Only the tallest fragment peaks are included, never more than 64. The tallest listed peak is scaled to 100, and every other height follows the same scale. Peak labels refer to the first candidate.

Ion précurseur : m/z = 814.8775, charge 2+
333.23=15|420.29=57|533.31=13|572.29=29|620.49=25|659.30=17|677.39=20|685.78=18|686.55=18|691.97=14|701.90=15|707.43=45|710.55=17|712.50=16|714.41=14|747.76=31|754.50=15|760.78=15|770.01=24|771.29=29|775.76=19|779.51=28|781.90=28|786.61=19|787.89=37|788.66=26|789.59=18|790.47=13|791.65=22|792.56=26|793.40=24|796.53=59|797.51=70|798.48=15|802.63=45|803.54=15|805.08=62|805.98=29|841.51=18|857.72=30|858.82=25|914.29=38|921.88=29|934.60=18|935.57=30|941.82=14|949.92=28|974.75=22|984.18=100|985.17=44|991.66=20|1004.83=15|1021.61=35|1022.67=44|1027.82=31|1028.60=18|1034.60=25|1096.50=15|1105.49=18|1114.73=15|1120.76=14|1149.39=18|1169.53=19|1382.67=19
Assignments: y(3) +SAR 333.23 | y(4) +S 420.29 | y(5) +I 533.31 | y(6) +S 620.49 | y(7) +S 707.43 | y(9) +LN[+0.9840] 935.57 | y(10) +S 1022.67 | y(11) +F 1169.53 | b(10) 1096.50 | b(6)-NH3 677.39
Potential peptides: {"EENSFSLN[+0.9840]SSISSAR": "65%", "EEN[+0.9840]SFSLNSSISSAR": "25%"}
The peaks do not settle the modification site.
Source protein: Microtubule-associated protein 2 (Map2, P20357)
Protein positions: 1564-1578
Species: Mus musculus
Measured neutral mass: 1627.740 Da

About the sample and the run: The biological material was derived from Mus musculus. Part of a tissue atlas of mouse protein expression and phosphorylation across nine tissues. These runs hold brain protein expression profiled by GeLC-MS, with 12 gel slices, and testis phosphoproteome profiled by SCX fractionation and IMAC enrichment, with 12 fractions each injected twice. Sample details: run type: fraction series; material: brain; extract: whole proteome, in-gel tryptic digest; fraction: 2. The proteins were cleaved with trypsin. The spectra come from LTQ Orbitrap, and fragmentation was by CID. Fragments were measured at unit resolution, so match them within 0.5 m/z.